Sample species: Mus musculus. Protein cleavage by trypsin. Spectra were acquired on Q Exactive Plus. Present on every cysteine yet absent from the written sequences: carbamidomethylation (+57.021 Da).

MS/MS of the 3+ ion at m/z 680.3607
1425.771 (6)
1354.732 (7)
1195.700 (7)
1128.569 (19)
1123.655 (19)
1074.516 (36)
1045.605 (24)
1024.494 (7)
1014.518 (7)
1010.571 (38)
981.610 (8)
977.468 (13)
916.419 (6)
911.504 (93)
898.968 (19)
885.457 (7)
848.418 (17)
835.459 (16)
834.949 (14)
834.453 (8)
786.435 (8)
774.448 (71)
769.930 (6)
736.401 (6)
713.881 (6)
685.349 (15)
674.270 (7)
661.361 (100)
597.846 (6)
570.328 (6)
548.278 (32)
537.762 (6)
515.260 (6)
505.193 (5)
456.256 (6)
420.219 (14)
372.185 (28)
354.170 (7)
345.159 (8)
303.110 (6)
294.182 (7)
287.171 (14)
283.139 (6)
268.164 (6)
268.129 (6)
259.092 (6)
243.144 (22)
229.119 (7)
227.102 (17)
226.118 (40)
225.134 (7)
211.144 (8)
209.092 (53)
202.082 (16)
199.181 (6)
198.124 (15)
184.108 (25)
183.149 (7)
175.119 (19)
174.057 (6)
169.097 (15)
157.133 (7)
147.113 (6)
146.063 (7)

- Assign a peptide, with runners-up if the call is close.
  NKEELACALVHILQSTGR - 0.99

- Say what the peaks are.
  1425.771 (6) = y13
1354.732 (7) = y12
1195.700 (7) = n/a
1128.569 (19) = b10
1123.655 (19) = y10
1074.516 (36) = n/a
1045.605 (24) = n/a
1024.494 (7) = n/a
1014.518 (7) = n/a
1010.571 (38) = y9
981.610 (8) = n/a
977.468 (13) = n/a
916.419 (6) = b8
911.504 (93) = y8
898.968 (19) = y16++
885.457 (7) = n/a
848.418 (17) = n/a
835.459 (16) = n/a
834.949 (14) = y15++ iso1
834.453 (8) = y15++
786.435 (8) = n/a
774.448 (71) = y7
769.930 (6) = y14++
736.401 (6) = n/a
713.881 (6) = n/a
685.349 (15) = b6
674.270 (7) = n/a
661.361 (100) = y6
597.846 (6) = y11++
570.328 (6) = n/a
548.278 (32) = y5
537.762 (6) = n/a
515.260 (6) = b9++
505.193 (5) = n/a
456.256 (6) = y8++
420.219 (14) = y4
372.185 (28) = b3
354.170 (7) = n/a
345.159 (8) = int LAC
303.110 (6) = int ACA
294.182 (7) = n/a
287.171 (14) = n/a
283.139 (6) = n/a
268.164 (6) = n/a
268.129 (6) = n/a
259.092 (6) = int EE
243.144 (22) = b2
229.119 (7) = n/a
227.102 (17) = n/a
226.118 (40) = b2-NH3
225.134 (7) = b2-H2O
211.144 (8) = n/a
209.092 (53) = n/a
202.082 (16) = n/a
199.181 (6) = n/a
198.124 (15) = n/a
184.108 (25) = n/a
183.149 (7) = n/a
175.119 (19) = y1
174.057 (6) = n/a
169.097 (15) = n/a
157.133 (7) = n/a
147.113 (6) = n/a
146.063 (7) = n/a

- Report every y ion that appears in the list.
  y1, y4, y5, y6, y7, y8, y9, y10, y11, y12, y13, y14, y15 and y16.

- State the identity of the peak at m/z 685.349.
  The peak at m/z 685.349 belongs to b6, i.e. the first 6 residues (NKEELA), charge 1+.

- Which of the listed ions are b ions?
  b2, b3, b6, b8, b9 and b10.